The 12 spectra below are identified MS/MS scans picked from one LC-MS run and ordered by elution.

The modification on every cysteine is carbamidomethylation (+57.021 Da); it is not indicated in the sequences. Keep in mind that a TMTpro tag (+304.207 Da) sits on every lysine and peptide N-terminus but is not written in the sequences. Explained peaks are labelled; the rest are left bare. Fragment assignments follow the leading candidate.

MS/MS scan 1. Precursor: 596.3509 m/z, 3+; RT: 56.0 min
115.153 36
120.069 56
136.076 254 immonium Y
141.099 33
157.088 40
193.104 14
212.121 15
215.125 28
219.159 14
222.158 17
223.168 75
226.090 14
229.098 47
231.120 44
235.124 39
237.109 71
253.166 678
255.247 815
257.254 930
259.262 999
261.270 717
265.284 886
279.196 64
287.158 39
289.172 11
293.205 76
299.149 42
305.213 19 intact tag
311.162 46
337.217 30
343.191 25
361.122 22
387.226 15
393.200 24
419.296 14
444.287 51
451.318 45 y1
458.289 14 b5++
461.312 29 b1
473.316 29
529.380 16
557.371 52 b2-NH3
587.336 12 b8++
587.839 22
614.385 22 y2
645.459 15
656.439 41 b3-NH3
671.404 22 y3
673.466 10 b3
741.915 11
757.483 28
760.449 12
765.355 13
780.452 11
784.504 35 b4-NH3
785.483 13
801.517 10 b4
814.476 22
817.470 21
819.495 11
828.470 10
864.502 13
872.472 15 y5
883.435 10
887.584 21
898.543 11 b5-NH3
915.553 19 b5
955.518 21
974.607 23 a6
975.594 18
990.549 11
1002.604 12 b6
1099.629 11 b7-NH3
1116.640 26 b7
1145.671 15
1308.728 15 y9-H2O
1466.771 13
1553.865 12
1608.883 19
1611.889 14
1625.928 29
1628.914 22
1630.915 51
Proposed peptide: RIVQNSNGYK - 0.90

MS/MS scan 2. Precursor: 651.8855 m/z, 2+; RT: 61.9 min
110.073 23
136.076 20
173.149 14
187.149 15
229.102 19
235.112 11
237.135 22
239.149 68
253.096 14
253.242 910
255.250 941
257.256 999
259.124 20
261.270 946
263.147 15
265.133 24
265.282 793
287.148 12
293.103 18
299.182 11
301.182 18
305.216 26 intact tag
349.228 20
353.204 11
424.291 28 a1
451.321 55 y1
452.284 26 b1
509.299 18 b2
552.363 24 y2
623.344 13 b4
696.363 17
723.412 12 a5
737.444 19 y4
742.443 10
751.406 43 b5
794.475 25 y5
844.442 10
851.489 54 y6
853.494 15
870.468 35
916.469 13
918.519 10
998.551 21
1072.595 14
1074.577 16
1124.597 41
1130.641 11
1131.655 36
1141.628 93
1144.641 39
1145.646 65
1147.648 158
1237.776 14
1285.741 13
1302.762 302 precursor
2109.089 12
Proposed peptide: FGGGQTK - 0.90

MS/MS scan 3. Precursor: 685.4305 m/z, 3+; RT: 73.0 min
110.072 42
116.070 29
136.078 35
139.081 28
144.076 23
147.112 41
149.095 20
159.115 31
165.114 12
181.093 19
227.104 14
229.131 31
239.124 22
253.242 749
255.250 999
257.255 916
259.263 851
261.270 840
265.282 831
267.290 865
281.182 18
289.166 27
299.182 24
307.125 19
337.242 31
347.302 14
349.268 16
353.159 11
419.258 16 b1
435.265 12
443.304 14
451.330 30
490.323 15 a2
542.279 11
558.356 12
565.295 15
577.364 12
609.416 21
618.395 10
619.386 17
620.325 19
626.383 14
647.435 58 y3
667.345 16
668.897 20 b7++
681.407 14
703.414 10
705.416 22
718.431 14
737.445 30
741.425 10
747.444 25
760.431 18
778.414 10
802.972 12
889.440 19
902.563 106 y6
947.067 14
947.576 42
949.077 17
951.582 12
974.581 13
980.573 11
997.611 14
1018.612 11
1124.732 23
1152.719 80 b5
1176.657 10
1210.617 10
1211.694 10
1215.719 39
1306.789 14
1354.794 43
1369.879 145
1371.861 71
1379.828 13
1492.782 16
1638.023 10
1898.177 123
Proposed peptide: NVTTKPSAPVK - 0.90

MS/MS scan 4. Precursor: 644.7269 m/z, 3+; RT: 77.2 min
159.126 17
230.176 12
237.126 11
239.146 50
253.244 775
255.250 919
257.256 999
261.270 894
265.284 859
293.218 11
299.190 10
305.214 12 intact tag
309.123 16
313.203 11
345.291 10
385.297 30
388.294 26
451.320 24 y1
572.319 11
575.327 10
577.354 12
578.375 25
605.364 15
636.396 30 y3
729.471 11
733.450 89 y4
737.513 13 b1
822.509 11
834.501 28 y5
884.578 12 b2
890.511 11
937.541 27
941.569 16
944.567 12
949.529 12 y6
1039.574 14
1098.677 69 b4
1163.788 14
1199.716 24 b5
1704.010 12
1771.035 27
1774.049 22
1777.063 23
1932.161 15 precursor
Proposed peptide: KFVDTPGQK - 0.90

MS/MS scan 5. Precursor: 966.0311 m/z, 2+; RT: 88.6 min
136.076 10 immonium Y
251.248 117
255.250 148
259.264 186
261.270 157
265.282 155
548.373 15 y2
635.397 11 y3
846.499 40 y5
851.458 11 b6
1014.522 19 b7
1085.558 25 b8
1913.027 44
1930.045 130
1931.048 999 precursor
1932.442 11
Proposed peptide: MTGSGIYAPNSPK - 0.90

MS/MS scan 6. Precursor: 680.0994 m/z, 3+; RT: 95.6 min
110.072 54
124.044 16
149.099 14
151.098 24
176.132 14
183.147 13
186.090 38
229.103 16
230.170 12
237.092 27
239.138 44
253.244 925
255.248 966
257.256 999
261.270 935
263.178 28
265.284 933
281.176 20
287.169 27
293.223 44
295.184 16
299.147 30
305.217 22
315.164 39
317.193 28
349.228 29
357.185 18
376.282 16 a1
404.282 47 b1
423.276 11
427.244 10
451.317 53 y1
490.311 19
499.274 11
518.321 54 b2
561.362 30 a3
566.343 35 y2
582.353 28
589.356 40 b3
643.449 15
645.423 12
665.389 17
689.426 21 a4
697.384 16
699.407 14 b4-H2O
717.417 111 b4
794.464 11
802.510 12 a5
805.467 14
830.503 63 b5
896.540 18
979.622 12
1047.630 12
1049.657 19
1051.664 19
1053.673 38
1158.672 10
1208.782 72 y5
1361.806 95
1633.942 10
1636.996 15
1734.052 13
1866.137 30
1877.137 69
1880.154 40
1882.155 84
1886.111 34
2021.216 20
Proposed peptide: VNAQLPLKDK - 0.90

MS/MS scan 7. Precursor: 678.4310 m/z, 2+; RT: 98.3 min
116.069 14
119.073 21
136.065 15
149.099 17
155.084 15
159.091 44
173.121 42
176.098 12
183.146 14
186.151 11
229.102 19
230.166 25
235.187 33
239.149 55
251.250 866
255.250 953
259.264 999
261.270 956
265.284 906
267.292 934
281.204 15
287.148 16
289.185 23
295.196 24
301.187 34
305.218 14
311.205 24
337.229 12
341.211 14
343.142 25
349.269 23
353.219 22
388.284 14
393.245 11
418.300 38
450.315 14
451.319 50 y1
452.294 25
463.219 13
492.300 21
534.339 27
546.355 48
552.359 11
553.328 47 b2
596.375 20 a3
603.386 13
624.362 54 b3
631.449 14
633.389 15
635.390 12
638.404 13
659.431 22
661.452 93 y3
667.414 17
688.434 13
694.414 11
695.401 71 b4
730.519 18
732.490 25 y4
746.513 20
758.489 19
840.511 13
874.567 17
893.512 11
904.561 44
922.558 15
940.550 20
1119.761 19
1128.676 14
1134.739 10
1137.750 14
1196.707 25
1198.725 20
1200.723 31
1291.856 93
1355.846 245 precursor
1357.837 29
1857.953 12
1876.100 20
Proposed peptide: FTAAPLK - 0.90

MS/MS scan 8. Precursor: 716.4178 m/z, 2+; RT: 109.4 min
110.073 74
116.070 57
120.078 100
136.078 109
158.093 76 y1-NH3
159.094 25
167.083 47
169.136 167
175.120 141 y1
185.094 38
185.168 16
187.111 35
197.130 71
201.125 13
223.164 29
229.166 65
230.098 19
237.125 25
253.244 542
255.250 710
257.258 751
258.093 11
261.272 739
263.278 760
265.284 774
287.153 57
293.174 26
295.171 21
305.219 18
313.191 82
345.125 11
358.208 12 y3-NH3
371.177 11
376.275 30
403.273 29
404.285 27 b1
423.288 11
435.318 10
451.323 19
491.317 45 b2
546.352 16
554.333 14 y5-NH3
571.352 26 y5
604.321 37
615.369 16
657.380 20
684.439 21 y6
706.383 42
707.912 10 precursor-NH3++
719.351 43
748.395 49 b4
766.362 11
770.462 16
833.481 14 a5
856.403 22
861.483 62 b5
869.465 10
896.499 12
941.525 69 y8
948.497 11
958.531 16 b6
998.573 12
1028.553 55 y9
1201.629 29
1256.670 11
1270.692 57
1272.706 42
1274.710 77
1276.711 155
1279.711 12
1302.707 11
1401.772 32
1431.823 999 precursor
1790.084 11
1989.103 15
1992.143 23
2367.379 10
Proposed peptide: VSPCLPVLSR - 0.90

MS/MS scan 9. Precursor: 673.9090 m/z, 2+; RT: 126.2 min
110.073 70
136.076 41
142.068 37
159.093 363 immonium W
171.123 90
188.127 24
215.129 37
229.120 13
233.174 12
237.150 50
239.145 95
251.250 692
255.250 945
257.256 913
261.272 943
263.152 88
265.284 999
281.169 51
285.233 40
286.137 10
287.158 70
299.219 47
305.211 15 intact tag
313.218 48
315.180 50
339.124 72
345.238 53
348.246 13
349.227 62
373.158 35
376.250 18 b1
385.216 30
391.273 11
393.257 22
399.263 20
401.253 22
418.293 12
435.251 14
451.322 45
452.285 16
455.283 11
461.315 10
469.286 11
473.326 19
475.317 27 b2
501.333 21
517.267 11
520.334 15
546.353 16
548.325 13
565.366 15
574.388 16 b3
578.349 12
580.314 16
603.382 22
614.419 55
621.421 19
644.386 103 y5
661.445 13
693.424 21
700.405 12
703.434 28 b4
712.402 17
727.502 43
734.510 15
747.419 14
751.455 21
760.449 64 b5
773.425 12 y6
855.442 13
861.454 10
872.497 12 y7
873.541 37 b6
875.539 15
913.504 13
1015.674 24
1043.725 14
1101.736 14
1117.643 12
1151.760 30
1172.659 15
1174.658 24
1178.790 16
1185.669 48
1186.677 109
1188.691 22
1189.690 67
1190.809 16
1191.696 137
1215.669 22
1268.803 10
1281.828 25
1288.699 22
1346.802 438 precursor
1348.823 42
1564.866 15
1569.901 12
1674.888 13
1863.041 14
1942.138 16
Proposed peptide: AVVEGLWLR - 0.90

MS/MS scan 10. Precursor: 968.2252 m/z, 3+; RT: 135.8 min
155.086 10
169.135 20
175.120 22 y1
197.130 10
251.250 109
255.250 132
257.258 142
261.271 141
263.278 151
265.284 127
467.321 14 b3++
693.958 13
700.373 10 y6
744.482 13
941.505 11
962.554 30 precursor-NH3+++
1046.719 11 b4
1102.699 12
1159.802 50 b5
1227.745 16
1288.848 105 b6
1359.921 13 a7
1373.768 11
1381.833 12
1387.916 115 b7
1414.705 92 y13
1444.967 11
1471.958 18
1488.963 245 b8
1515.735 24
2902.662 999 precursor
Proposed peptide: KPVILEVTPGGFDQINPVTNR - 0.90

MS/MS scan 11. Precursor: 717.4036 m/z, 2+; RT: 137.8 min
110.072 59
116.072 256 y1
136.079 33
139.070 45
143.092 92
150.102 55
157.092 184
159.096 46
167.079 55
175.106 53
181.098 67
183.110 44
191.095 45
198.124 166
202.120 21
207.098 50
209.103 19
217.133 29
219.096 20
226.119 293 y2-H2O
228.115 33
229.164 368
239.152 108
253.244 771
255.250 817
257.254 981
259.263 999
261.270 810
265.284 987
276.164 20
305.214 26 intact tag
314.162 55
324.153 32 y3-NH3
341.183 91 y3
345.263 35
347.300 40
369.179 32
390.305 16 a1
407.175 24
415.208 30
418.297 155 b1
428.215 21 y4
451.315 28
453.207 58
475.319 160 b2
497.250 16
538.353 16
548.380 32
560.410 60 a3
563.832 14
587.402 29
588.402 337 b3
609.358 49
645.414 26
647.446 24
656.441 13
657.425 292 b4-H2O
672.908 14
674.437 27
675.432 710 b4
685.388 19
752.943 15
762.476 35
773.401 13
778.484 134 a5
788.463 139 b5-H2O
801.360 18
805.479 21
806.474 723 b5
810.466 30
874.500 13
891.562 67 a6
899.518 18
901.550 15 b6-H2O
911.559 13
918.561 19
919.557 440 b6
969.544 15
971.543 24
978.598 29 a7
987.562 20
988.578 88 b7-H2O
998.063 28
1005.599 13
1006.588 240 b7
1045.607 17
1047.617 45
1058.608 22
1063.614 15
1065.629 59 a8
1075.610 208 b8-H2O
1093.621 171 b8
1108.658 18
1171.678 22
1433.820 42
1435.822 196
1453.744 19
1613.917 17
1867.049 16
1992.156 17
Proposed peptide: LGISMLSSPQP - 0.99

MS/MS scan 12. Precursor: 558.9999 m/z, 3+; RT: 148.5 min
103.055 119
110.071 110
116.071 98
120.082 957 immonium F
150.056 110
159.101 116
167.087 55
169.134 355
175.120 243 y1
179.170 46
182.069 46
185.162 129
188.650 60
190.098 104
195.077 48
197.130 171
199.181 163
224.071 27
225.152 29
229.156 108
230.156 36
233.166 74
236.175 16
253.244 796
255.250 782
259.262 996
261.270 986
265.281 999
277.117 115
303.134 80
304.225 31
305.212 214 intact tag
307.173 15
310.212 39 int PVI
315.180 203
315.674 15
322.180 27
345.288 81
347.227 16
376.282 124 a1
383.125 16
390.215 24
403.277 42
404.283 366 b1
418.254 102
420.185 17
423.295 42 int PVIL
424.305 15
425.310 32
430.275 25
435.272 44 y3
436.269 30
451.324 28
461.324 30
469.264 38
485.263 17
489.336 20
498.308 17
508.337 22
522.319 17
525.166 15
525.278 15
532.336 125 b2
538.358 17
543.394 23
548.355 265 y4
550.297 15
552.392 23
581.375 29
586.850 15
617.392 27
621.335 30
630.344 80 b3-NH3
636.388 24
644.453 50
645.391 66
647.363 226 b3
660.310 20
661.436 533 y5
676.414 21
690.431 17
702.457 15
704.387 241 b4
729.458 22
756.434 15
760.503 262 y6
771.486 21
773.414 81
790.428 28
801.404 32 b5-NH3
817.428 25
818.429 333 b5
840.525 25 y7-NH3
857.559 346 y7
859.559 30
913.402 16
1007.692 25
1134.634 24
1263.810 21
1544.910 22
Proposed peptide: VQDGNPVILLFR - 0.99

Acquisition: The sample analysed here came from Cricetulus griseus. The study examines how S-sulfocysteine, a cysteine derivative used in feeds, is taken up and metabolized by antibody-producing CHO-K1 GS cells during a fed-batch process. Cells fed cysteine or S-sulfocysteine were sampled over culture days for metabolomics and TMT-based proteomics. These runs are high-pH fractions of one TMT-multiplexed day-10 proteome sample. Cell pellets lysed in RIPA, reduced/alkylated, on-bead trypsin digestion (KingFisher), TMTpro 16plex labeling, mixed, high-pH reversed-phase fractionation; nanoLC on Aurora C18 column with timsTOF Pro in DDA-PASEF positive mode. Conditions of this sample: run type: fraction series; strain: CHO-K1 GS; material: cells; extract: tryptic peptides, high pH reversed-phase fraction; fraction: fraction 4. For digestion, trypsin was used. The instrument in this experiment was timsTOF Pro.